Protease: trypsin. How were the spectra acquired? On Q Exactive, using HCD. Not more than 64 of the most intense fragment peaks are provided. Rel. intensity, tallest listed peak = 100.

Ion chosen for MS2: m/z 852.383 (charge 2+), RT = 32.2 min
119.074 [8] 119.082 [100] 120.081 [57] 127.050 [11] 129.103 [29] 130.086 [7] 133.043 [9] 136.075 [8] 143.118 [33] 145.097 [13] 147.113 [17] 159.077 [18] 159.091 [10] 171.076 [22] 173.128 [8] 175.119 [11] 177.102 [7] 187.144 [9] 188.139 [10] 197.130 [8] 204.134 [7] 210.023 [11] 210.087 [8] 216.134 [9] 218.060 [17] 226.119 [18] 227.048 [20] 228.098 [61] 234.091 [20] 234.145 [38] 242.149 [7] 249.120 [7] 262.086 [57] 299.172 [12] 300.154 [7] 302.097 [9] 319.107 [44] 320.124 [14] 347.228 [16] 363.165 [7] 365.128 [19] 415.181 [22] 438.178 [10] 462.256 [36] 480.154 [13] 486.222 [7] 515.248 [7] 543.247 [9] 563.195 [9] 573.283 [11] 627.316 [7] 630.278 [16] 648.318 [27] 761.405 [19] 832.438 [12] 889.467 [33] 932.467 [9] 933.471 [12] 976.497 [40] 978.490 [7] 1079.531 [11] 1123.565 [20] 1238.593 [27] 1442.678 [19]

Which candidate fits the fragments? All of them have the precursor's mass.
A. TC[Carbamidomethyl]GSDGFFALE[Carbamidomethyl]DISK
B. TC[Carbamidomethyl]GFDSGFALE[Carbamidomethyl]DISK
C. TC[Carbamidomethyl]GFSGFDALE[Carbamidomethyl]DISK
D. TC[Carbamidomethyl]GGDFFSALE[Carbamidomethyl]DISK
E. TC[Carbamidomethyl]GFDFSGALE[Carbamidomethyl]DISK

It is E, TC[Carbamidomethyl]GFDFSGALE[Carbamidomethyl]DISK. A count of matched b and y ions gives 10 for A, 12 for B, 11 for C, 10 for D and 14 for E.

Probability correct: 0.85
Ions assigned: 120.08 = Imm-F | 262.09 = b2+ | 319.11 = b3+ | 976.50 = y9+ | 234.15 = y2+ | 462.26 = y4+ | 889.47 = y8+ | 129.10 = y1-H2O+ | 648.32 = y5+ | 1238.59 = y11+ | 415.18 = internal-LE[Carbamidomethyl]D | 234.09 = a2+ | 1123.57 = y10+ | 761.41 = y6+ | 1442.68 = y13+ | 365.13 = internal-C[Carbamidomethyl]GF | 147.11 = y1+ | 218.06 = internal-C[Carbamidomethyl]G | 347.23 = y3+ | 320.12 = internal-GFD | 480.15 = internal-C[Carbamidomethyl]GFD | 832.44 = y7+ | 133.04 = Imm-C(cam) | 216.13 = y2-H2O+ | 302.10 = internal-E[Carbamidomethyl]D | 563.20 = b5-H2O+ | 242.15 = internal-GAL | 486.22 = internal-ALE[Carbamidomethyl]D | 300.15 = internal-LE[Carbamidomethyl] | 363.17 = internal-FSGA | 130.09 = y1-NH3+